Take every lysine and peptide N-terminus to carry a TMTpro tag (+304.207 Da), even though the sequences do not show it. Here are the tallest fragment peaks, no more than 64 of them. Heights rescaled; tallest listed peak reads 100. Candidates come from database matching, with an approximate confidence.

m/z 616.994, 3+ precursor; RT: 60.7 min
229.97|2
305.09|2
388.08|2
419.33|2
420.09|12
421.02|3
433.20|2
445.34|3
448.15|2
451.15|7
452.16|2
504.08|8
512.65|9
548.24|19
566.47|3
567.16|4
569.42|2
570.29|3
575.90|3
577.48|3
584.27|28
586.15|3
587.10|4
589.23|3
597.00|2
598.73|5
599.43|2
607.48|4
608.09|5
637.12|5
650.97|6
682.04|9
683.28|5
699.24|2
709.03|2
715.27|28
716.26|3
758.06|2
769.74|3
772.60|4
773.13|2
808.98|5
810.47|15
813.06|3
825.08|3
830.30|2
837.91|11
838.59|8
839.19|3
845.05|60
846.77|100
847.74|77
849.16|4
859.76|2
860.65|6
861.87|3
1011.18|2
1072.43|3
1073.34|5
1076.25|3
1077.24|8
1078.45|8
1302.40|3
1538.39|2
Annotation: 451.15: y1 +K | 548.24: y2 +P | 584.27: y7++ | 715.27: y9++ +FD | 420.09: b1 +D | 567.16: b2 +F | 682.04: b3 +D | 448.15: b5++ +RG | 512.65: b6++ +E | 433.20: y1-H2O | 421.02: b1 iso1 | 452.16: y1 iso1
Shortlist:
- DFDRGENYPK (99%)
Calculated mass: 1847.9663 Da
Share of listed intensity explained: 23%
Observed mass: 1847.960 Da

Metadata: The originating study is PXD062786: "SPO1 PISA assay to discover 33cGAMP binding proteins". Species: Bacillus phage SPO1. Sample conditions: material: phage-infected cell lysate; extract: soluble protein after heat treatment (PISA); multiplexed conditions: buffer control, 3′3′-cGAMP 200 µM, 3′3′-cGG 200 µM; heat gradient 48–58 °C. Proteolysis was carried out with trypsin. Acquired on Orbitrap Eclipse with CID. Fragment tolerance: 0.5 m/z.